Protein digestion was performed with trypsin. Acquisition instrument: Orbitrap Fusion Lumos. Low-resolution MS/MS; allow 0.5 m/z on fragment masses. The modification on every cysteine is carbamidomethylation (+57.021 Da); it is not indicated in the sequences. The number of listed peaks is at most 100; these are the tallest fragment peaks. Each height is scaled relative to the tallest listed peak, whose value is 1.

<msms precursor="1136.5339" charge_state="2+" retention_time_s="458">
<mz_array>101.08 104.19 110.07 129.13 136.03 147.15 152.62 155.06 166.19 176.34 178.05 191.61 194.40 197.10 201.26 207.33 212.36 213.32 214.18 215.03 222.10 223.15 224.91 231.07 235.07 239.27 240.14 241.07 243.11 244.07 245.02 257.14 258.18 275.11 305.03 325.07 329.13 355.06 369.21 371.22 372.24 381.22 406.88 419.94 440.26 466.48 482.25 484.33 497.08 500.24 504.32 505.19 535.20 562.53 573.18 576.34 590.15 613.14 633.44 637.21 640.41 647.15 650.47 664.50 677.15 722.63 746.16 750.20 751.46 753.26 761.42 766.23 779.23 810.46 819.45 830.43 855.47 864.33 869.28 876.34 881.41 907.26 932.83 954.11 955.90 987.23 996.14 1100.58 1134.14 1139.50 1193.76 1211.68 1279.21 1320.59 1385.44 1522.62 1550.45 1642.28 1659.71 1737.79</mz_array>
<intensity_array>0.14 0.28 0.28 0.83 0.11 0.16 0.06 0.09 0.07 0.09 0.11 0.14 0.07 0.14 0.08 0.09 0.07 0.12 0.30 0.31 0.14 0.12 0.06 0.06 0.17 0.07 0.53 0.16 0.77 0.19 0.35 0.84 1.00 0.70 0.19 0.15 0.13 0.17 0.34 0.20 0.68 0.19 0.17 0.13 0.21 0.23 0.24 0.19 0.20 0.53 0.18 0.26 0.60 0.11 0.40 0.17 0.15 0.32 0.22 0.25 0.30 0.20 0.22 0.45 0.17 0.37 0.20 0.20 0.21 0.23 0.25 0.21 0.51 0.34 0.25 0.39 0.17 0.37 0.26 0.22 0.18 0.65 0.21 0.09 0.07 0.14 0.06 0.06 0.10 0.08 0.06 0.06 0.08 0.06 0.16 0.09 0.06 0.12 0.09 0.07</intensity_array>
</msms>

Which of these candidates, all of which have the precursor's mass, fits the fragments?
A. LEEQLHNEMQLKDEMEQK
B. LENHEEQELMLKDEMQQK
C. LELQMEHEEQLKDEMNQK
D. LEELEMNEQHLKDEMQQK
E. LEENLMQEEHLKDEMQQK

A.

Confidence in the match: high, 99%
Fragment ions:
| m/z | ion |
|---|---|
| 104.19 | immonium M |
| 110.07 | immonium H |
| 129.13 | y1-H2O+ |
| 147.15 | y1+ |
| 215.03 | a2+ |
| 224.91 | b2-H2O+ |
| 243.11 | b2+ |
| 257.14 | y2-H2O+ |
| 275.11 | y2+ |
| 372.24 | b3+ |
| 482.25 | b4-H2O+ |
| 500.24 | b4+ |
| 535.20 | y4+ |
| 613.14 | b5+ |
| 640.41 | y10++ |
| 647.15 | y5-NH3+ |
| 664.50 | y5+ |
| 750.20 | b6+ |
| 779.23 | y6+ |
| 830.43 | y13++ |
| 864.33 | b7+ |
| 907.26 | y7+ |
| 1522.62 | y12+ |
| 1659.71 | y13+ |
| 1737.79 | b14+ |